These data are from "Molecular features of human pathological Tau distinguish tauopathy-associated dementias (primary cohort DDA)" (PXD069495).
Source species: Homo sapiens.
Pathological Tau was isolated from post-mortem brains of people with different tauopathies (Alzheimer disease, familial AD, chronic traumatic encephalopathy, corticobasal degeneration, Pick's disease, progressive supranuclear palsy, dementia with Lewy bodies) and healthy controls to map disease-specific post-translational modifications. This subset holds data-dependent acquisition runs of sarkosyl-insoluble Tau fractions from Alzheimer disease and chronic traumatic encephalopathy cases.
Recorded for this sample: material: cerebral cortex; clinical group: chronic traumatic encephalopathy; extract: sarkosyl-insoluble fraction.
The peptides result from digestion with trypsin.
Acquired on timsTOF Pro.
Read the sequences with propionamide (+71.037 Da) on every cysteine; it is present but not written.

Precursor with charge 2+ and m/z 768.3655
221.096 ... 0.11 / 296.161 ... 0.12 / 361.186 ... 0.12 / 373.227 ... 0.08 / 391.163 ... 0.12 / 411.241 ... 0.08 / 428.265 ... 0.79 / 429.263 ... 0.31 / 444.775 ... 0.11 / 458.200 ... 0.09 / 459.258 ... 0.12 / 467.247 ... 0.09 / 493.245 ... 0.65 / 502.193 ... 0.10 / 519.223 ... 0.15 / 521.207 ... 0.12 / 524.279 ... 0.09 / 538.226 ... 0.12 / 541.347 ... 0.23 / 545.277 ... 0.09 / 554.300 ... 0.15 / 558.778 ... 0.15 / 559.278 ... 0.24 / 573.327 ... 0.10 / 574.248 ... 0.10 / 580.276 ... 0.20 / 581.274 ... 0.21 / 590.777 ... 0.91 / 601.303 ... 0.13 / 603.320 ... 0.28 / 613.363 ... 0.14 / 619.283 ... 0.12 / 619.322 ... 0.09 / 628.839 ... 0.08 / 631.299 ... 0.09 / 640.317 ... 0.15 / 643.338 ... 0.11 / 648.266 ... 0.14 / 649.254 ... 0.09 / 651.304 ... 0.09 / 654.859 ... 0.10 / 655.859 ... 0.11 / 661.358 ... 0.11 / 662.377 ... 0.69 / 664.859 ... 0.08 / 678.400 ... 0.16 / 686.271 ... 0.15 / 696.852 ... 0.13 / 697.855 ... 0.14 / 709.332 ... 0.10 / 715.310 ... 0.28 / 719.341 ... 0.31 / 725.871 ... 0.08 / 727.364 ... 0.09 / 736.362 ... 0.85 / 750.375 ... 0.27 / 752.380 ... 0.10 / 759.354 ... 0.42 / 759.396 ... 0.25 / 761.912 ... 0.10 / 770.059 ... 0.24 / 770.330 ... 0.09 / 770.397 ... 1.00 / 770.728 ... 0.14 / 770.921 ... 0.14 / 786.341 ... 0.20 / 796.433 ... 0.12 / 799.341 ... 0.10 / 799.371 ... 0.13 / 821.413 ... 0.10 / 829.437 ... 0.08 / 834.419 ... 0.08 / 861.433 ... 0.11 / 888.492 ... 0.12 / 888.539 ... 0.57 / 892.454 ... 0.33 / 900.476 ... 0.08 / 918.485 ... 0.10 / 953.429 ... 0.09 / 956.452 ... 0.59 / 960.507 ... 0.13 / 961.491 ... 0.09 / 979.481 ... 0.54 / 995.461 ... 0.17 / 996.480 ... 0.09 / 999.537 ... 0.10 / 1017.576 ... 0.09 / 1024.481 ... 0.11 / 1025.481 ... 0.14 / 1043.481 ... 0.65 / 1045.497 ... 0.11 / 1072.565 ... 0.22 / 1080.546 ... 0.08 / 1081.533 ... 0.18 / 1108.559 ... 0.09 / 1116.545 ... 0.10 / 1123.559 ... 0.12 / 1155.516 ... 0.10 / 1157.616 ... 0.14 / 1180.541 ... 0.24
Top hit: (fo)-DIVHSGLAYTM(ox)ER
Posterior probability: 0.80
Fragment assignments: 493.25 [b4] | 558.78 [y10-CH4SO^2] | 580.28 [b5] | 590.78 [y10^2] | 619.28 [b6-H2O] | 631.30 [y11-H2O^2] | 640.32 [y11^2] | 696.85 [y12^2] | 715.31 [y5] | 736.36 [p-CH4SO^2] | 750.38 [b7] | 759.35 [p-H2O^2] | 786.34 [y6] | 821.41 [b8] | 892.45 [y8-CH4SO] | 956.45 [y8] | 979.48 [y9-CH4SO] | 1025.48 [y9-H2O] | 1043.48 [y9] | 1116.55 [y10-CH4SO] | 1180.54 [y10]